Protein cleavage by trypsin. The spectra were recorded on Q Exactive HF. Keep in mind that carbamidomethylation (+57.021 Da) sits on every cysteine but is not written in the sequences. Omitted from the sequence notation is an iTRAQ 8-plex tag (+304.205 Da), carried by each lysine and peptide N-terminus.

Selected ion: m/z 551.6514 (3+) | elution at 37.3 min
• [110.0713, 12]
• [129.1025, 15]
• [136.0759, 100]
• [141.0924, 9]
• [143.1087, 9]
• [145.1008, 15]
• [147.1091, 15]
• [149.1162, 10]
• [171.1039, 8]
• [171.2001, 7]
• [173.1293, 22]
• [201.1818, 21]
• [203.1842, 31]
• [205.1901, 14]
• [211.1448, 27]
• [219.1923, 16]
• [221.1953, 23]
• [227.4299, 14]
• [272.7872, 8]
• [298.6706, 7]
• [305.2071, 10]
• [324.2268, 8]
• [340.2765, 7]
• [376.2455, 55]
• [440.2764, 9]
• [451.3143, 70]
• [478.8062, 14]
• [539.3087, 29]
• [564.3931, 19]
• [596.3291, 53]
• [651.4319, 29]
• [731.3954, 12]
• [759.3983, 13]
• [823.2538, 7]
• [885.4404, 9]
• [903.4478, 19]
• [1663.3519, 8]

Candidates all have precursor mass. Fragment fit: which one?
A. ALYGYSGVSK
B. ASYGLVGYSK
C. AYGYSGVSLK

Answer: C (AYGYSGVSLK). Matched b and y fragment ions: 2 for A, 2 for B and 8 for C.

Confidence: 99%
Ion assignments:
imm(Y)	136.0759
y1	451.3143
b1	376.2455
b3	596.3291
b2	539.3087
y3	651.4319
b6	903.4478
y2	564.3931
b4	759.3983
a4	731.3954
b6-H2O	885.4404